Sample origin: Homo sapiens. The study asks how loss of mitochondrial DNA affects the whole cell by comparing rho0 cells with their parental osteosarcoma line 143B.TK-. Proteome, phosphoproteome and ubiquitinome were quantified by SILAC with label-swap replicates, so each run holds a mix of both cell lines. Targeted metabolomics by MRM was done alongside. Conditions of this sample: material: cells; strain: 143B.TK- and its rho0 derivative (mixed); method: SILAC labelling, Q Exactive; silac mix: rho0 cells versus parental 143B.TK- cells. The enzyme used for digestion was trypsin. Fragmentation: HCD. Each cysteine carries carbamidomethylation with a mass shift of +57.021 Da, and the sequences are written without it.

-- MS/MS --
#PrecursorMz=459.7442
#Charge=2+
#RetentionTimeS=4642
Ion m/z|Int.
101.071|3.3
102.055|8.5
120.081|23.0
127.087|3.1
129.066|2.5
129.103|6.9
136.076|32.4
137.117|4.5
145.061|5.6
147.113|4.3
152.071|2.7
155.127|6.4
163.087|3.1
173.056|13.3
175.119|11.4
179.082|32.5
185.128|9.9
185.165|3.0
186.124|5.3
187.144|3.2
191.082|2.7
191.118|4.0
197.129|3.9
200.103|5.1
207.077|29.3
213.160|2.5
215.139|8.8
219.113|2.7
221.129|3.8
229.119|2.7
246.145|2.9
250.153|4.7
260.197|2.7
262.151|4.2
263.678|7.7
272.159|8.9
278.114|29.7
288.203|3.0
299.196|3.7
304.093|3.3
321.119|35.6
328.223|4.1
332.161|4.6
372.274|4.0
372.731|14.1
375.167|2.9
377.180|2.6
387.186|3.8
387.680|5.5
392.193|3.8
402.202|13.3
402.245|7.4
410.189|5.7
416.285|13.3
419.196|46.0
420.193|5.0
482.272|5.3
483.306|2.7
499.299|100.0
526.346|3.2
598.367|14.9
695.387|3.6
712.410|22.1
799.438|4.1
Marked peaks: 175.119: y1; 402.245: y3; 499.299: y4; 250.153: y4^2; 598.367: y5; 712.410: y6; 207.077: b1; 321.119: b2; 482.272: y4-NH3; 695.387: y6-NH3; 304.093: b2-NH3; 179.082: a1; 392.193: a3; 197.129: int(VP); 136.076: Y immonium
Rank 1: [+43.0058]-YNVPLNR
Match probability: 98%
Other candidates: none found
Monoisotopic mass: 917.4719 Da
Precursor mass error: +2.1 ppm
Share of listed intensity explained: 48%
Protein's organism: Homo sapiens
Neutral mass: 917.474 Da
Stretches of unproven order: L5-N6